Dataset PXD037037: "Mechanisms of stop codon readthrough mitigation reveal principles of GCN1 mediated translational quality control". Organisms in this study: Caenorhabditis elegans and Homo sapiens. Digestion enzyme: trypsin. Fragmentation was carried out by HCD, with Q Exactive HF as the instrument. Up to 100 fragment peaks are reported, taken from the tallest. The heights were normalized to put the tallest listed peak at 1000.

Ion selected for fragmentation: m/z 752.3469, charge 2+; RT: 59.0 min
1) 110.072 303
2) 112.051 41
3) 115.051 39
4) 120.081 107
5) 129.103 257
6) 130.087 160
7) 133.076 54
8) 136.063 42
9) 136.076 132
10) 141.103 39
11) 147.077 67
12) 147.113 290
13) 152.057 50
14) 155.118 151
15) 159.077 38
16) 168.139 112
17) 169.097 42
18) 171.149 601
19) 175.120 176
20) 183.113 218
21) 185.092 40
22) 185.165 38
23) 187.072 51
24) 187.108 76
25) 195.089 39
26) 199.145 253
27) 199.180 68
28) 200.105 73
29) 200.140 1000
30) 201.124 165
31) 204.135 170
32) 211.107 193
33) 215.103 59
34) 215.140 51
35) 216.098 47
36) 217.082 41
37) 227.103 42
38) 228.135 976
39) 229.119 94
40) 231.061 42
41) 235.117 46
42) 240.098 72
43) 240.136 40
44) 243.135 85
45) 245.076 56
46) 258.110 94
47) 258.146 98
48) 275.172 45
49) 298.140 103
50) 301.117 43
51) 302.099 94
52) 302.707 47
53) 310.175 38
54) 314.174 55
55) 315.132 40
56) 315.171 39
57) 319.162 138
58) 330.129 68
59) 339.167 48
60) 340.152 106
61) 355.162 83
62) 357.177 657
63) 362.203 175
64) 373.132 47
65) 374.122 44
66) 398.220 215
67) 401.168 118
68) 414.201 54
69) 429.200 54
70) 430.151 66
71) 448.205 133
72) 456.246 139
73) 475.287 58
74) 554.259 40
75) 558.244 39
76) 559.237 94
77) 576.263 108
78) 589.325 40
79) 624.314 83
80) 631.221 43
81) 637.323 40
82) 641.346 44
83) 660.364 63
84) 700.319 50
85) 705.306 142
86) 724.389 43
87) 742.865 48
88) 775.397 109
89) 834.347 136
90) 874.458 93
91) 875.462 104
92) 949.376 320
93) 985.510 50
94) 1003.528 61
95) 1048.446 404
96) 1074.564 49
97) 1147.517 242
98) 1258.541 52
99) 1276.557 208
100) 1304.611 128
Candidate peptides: {"NLEVVDEEQEDGK": "very strong"}
Elemental formula: C61H98N16O28 | Mass error: +3.7 ppm | Share of listed intensity explained: 63% | Bond coverage: 11 of 12 | Protein: K+/Cl-Cotransporter (kcc-2, H2KZC3) | Order taken from the database: N1-L2
Ions assigned:
y1 147.113
y2 204.135
y3 319.162
y4 448.205
y5 576.263
y6 705.306
y7 834.347
y8 949.376
y9 1048.446
y10 1147.517
y11 1276.557
b2 228.135
b3 357.177
b4 456.246
y1-H2O 129.103
y1-NH3 130.087
y2-NH3 187.108
y5-NH3 559.237
y11-H2O 1258.541
b2-NH3 211.107
b3-H2O 339.167
b3-NH3 340.152
a2 200.140
int. VV-CO 171.149
int. VV 199.145
int. EV-CO 201.124
int. VD 215.103
int. LE-CO 215.140
int. DE-CO 217.082
int. EV 229.119
int. EQ-H2O 240.098
int. LE 243.135
int. DE 245.076
int. EQ 258.110
int. EDG 302.099
int. VVD 314.174
int. DEE 374.122